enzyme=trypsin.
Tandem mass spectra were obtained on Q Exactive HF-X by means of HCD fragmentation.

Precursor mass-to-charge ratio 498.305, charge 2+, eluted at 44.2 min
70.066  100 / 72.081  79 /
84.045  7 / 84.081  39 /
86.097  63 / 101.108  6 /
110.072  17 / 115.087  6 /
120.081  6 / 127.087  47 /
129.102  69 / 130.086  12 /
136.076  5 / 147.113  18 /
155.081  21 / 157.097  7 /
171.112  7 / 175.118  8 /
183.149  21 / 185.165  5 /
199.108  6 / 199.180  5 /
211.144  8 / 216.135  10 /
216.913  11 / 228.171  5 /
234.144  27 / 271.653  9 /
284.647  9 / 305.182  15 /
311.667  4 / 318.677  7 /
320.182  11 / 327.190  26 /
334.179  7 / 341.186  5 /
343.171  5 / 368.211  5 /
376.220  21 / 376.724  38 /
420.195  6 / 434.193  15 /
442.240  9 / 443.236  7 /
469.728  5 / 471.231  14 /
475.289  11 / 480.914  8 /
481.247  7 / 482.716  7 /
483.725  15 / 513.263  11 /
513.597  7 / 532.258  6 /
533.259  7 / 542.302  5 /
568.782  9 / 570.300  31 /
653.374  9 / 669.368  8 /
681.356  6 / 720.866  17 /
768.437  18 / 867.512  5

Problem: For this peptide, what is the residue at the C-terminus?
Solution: Arginine, R.

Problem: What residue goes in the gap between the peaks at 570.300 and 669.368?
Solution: The gap comes to 99.068. The residue that fits is valine (V), residue mass 99.068.

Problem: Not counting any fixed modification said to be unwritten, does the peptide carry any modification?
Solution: None to report.

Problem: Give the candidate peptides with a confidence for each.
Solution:
  KVVVFFTR [almost certain, 99%]

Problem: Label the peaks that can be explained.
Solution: 72.081 imm(V); 84.081 imm(K-NH3); 570.300 y4; 768.437 y6; 669.368 y5; 211.144 b2-NH3; 175.118 y1; 120.081 imm(F); 101.108 a1; 228.171 b2; 867.512 y7
Probable co-eluting peptide: VGERQPLLGPPESMREHVVAASK (5+, m/z 498.27): 147.113 y1; 157.097 b2; 234.144 y2; 305.182 y3; 376.220 y4; 442.240 b4; 475.289 y5